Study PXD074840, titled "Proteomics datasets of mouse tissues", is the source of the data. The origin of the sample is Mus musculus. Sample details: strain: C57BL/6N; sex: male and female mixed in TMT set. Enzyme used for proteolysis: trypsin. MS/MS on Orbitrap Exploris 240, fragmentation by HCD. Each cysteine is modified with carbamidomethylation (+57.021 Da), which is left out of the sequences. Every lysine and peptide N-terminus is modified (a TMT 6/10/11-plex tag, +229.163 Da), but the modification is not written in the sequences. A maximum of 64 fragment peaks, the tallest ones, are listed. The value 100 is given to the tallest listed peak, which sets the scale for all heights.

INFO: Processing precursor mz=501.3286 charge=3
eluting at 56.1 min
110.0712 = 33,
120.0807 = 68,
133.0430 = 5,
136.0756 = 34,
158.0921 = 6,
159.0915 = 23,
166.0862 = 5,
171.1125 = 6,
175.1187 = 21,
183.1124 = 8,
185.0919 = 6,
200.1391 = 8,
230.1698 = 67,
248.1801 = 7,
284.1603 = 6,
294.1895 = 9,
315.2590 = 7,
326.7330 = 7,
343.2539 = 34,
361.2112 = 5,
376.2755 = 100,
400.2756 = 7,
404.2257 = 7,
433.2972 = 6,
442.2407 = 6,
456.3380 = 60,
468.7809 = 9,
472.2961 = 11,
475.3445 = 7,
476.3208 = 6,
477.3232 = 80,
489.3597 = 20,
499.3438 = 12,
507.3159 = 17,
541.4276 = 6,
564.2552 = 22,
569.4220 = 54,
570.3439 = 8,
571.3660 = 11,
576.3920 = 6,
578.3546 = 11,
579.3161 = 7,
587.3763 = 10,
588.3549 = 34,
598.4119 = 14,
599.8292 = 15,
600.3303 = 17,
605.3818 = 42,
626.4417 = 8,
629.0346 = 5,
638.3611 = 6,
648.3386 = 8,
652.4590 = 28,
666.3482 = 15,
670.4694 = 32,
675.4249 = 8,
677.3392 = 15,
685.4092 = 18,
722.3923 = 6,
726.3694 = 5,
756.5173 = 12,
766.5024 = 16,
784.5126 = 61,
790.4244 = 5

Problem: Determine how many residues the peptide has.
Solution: Residue count: 9.

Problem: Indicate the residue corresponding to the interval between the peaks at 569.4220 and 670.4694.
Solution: Subtraction gives 101.0474, which matches the residue mass of threonine (T) (101.0477).

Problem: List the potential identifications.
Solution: ILLTNIQTK
Posterior probability: 0.99
Next best: nothing close

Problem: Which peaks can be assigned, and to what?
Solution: 230.1698 -> cleaved tag; 294.1895 -> y3-H2O^2+; 315.2590 -> a1; 343.2539 -> b1; 376.2755 -> y1; 456.3380 -> b2; 477.3232 -> y2; 541.4276 -> a3; 569.4220 -> b3; 571.3660 -> y8-H2O^2+; 587.3763 -> y3-H2O; 588.3549 -> y3-NH3; 605.3818 -> y3; 652.4590 -> b4-H2O; 670.4694 -> b4; 756.5173 -> a5; 766.5024 -> b5-H2O; 784.5126 -> b5